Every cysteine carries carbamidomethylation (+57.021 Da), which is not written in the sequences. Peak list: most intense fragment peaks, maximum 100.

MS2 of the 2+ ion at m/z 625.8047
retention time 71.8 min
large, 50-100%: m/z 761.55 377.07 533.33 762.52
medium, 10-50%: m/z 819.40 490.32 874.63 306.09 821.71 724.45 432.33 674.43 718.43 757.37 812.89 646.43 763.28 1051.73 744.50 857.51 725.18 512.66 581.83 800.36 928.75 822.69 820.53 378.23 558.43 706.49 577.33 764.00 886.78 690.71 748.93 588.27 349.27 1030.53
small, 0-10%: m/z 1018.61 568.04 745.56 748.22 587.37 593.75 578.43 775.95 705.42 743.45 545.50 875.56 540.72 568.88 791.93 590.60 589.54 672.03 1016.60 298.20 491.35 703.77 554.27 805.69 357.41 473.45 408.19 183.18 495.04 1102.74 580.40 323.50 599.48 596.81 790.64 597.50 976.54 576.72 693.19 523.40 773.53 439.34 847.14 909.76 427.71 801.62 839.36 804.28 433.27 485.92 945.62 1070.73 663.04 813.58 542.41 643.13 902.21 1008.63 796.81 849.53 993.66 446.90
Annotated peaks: 432.33 [y4], 533.33 [y5 +T], 646.43 [y6 +L], 761.55 [y7 +D], 874.63 [y8 +L], 945.62 [y9 +A], 306.09 [b2 +(fo)-YN], 377.07 [b3 +A], 490.32 [b4 +L], 718.43 [b6 +DL], 819.40 [b7 +T], 743.45 [y7-H2O], 744.50 [y7-NH3], 857.51 [y8-NH3], 587.37 [b5-H2O], 588.27 [b5-NH3], 1030.53 [b9-NH3], 349.27 [a3], 378.23 [b3 13C], 433.27 [y4 13C], 491.35 [b4 13C], 745.56 [y7-NH3 13C], 762.52 [y7 13C], 820.53 [b7 13C], 875.56 [y8 13C]
Proposed peptide: (fo)-YNALDLTNNGK
Estimated probability: 90%
Alternatives: none found
Modified residues: formylation on the N-terminus | Intensity explained: 48% | From protein: Apolipoprotein B-100 (APOB, P04114)

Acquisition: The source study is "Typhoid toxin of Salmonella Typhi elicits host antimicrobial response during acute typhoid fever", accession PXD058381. The sample material stems from Homo sapiens. Sample conditions: material: blood plasma, immunodepleted of 14 abundant proteins. The proteins were cleaved with trypsin. Spectra were recorded on LTQ Orbitrap Elite using CID fragmentation. The fragment scans are low resolution (about ±0.5 m/z).